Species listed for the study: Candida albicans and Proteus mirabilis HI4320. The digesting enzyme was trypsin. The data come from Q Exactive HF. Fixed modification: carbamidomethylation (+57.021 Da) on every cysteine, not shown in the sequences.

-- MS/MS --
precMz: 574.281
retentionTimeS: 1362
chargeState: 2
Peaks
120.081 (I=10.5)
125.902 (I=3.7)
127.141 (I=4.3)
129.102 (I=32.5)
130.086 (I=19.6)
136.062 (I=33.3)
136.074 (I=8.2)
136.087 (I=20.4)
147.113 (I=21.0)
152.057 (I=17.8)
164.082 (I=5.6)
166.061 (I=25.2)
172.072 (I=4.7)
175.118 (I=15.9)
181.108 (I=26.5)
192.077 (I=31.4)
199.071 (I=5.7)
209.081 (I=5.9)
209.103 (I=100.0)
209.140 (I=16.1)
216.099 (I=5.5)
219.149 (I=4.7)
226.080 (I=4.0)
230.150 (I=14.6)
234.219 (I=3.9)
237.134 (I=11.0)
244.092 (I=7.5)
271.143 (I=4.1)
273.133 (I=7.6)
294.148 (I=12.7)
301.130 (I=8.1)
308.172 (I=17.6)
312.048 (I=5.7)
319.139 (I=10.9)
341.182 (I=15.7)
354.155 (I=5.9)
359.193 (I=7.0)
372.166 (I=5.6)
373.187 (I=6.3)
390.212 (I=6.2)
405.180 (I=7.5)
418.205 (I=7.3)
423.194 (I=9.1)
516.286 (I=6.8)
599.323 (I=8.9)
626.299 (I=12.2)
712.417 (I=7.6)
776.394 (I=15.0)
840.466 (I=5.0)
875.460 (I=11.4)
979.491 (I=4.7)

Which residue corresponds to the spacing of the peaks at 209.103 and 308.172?
Gap 99.069: valine (V), residue mass 99.068.

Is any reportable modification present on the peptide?
Yes. To be listed: oxidation on M9.

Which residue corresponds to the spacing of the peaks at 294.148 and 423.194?
The gap is 129.046, which matches glutamate (E), residue mass 129.043.

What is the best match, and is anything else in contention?
- AHVGNFVEM[+15.9949]K (99%)

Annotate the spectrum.
F immonium = 120.081, y1-H2O = 129.102, y1-NH3 = 130.086, y1 = 147.113, a2 = 181.108, b2 = 209.103, y2-CH4SO = 230.150, internal VGN = 271.143, y2 = 294.148, b3 = 308.172, internal GNF = 319.139, y3-CH4SO = 359.193, y3-H2O = 405.180, internal VGNF = 418.205, y3 = 423.194, b6 = 626.299, y7-CH4SO = 776.394, y8-CH4SO = 875.460

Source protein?
Bifunctional protein GlmU (glmU, B4F0E9, Proteus mirabilis), residues 342 to 351.